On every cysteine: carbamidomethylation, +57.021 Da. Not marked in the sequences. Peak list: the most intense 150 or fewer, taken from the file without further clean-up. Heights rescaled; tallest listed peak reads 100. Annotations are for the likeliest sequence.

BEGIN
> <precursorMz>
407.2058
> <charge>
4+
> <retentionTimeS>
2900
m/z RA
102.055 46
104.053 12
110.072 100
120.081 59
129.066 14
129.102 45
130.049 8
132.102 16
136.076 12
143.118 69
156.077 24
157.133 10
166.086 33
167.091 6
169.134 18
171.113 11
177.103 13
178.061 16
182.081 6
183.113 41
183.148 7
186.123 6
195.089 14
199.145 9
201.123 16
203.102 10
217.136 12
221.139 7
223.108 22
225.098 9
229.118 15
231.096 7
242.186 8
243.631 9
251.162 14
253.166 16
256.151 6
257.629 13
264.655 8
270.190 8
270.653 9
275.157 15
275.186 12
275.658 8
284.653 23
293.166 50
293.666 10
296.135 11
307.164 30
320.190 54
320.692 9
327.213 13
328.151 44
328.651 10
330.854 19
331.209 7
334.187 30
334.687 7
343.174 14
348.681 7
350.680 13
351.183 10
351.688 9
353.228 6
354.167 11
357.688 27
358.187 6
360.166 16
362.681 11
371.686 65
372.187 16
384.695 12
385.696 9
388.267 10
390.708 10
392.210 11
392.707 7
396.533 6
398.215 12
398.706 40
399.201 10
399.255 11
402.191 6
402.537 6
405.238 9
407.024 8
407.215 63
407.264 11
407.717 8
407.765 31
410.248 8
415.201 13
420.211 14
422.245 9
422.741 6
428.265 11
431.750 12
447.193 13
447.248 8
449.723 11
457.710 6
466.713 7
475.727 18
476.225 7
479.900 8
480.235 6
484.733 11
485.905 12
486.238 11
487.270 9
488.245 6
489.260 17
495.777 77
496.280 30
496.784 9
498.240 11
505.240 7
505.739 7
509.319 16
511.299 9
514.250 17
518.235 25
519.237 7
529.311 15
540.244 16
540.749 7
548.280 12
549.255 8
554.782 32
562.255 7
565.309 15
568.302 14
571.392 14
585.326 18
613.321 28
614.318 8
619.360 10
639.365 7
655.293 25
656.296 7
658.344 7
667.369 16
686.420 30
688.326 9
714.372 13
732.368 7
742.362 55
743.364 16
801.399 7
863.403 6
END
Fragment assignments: imm E at 102.06; imm H at 110.07; imm F at 120.08; a2 at 143.12; y1 at 166.09; y1 M+1 at 167.09; b2 at 171.11; y2 at 223.11; b5-H2O 2+ at 256.15; int. HAS at 296.14; b3 at 327.21; y6 2+ at 328.15; y6 2+ M+1 at 328.65; y3 at 360.17; y7 2+ at 384.70; b4-H2O at 410.25; y8 2+ at 420.21; b4 at 428.27; y4 at 447.19; y9-H2O 2+ at 475.73; y9-H2O 2+ M+1 at 476.23; y9 2+ at 484.73; y13 3+ at 485.91; y13 3+ M+1 at 486.24; int. RTTE at 488.25; b5-H2O at 511.30; y5 at 518.24; y5 M+1 at 519.24; b5 at 529.31; y10-H2O 2+ at 540.24; y10-H2O 2+ M+1 at 540.75; y10 2+ at 549.26; y6 at 655.29; y6 M+1 at 656.30; b6 at 658.34
Match: GLRTTEEALHASHGF (99%)
Modified residues: none | Precursor error: -1.0 ppm | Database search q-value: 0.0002 | Protein: NADH dehydrogenase [ubiquinone] 1 alpha subcomplex subunit 13 (NDUFA13, Q9P0J0) | Residues: 126-140 | Taxon: Homo sapiens | Order taken from the database: G1-L2

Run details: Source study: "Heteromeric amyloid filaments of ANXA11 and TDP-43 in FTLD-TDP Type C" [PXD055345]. Biological source: Homo sapiens. Recorded for this sample: material: prefrontal cortex, sarkosyl-insoluble filament extract; clinical group: FTLD-TDP type C; extract: sarkosyl-insoluble, chymotrypsin digest; fraction: 3. Proteolysis was carried out with chymotrypsin. Measured on Q Exactive Plus (HCD).